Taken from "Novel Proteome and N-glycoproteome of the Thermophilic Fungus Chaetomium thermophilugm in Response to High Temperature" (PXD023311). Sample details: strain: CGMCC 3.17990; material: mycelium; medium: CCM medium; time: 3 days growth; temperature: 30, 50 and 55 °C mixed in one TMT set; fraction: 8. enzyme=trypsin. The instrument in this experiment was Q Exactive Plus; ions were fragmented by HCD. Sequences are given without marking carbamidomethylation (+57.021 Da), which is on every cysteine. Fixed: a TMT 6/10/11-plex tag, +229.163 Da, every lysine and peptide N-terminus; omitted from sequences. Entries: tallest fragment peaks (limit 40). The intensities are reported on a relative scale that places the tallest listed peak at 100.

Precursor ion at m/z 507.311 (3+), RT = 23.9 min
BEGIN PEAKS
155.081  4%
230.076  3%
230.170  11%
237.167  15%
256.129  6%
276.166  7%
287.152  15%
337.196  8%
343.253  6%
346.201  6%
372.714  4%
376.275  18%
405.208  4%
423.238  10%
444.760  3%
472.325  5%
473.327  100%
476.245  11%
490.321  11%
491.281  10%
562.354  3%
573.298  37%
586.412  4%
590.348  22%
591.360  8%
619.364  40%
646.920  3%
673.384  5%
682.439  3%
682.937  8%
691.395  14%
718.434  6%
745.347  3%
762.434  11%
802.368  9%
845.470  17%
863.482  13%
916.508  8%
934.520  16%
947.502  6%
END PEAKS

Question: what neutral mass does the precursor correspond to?
Result 1518.911 Da; calc: (m/z − 1.00728) × 3.

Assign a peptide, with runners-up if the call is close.
FNVTATAIPK (prob. 99%)

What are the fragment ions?
230.170 intact tag; 237.167 y2(2+); 376.275 y1; 473.327 y2; 491.281 b2; 562.354 a3; 586.412 y3; 590.348 b3; 673.384 b4-18; 691.395 b4; 762.434 b5; 845.470 b6-18; 863.482 b6; 916.508 b7-18; 934.520 b7
Probably co-isolated: LFEVGGDPAETR [z=3] - 276.166 y2; 405.208 y3; 476.245 y4; 490.321 b2; 573.298 y5; 619.364 b3; 718.434 b4; 745.347 y7; 802.368 y8; 947.502 b7